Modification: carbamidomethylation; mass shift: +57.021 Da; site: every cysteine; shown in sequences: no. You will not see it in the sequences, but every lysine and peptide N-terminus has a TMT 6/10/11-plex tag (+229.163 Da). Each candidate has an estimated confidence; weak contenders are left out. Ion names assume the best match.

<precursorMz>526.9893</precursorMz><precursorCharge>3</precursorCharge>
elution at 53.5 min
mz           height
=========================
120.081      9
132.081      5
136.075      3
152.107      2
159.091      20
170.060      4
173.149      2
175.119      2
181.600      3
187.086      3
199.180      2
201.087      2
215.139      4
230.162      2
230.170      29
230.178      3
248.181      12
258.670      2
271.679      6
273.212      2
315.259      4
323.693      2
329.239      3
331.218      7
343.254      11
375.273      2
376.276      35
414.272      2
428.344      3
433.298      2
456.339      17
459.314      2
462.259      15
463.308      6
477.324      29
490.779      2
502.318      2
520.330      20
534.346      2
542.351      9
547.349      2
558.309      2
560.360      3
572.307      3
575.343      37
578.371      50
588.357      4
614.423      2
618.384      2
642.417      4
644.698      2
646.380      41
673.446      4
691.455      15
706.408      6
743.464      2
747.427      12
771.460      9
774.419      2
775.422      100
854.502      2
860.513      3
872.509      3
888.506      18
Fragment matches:
* 376.276 = y1 +K
* 477.324 = y2 +T
* 578.371 = y3 +T
* 691.455 = y4 +L
* 331.218 = b1 +T
* 462.259 = b2 +M
* 575.343 = b3 +L
* 646.380 = b4 +A
* 775.422 = b5 +E
* 888.506 = b6 +I
* 459.314 = y2-H2O
* 230.162 = y2-H2O++
* 560.360 = y3-H2O
* 673.446 = y4-H2O
* 547.349 = a3
* 618.384 = a4
* 747.427 = a5
* 860.513 = a6
* 201.087 = internal AE
* 215.139 = internal LT
* 230.170 = tag ion
Suggested sequence: TMLAEILTTK
Conf.: confident
Next best: n/a
Calculated mass: 1577.9468 Da
Mass error: -0.5 ppm
Matched intensity: 67%
Cleavages seen: 9 of 9
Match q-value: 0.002
Measured neutral mass: 1577.946 Da
Stretches of unproven order: none

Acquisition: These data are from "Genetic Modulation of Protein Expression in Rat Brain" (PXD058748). The origin of the sample is Rattus norvegicus. Sample conditions: material: whole brain. Cleavage enzyme: trypsin. Instrument: Orbitrap Fusion, HCD.